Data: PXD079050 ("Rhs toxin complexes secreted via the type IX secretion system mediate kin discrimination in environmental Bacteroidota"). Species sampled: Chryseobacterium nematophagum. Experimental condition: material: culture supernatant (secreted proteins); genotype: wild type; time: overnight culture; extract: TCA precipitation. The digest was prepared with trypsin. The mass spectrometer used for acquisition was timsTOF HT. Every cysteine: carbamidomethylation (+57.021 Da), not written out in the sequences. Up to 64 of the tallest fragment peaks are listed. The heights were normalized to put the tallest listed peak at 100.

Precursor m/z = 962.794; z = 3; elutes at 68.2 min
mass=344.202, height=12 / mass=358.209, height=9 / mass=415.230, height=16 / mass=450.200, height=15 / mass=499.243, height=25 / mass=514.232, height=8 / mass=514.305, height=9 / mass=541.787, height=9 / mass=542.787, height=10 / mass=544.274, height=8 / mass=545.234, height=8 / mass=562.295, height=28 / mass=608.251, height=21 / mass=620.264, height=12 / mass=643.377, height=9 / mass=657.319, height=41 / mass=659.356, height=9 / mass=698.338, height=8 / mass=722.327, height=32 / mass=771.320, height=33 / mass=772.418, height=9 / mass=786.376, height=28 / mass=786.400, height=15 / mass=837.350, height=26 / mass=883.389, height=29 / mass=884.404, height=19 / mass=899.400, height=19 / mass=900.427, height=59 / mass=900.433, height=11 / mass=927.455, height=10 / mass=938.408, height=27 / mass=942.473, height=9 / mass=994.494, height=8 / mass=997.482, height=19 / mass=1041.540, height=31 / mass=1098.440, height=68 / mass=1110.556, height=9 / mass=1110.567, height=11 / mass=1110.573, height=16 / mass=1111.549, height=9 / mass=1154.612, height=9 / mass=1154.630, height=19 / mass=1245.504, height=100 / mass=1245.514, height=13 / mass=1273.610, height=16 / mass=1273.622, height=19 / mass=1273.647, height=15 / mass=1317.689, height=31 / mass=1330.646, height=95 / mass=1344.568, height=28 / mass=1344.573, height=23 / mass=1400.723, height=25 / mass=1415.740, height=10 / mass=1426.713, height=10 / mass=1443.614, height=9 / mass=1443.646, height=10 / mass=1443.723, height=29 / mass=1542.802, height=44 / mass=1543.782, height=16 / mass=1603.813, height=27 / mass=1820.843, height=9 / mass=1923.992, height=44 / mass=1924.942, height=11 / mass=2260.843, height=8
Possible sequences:
* VQMDAIQNPLYGLVVFCTDCFGPNK, probability 99%
Matched intensity: 51%; Neutral mass: 2885.360 Da; Order taken from the database: V1-A5, I6-Q7, P23-K25
Annotation: 358.209 -> y3, 415.230 -> y4, 562.295 -> y5, 722.327 -> y6, 837.350 -> y7, 938.408 -> y8, 1098.440 -> y9, 1245.504 -> y10, 1344.573 -> y11, 1443.646 -> y12, 545.234 -> b5, 786.376 -> b7, 900.427 -> b8, 997.482 -> b9, 1110.556 -> b10, 1273.622 -> b11, 1330.646 -> b12, 1443.723 -> b13, 1542.802 -> b14, 883.389 -> b8-NH3, 1426.713 -> b13-NH3, 1415.740 -> a13, 643.377 -> internal PLYGLV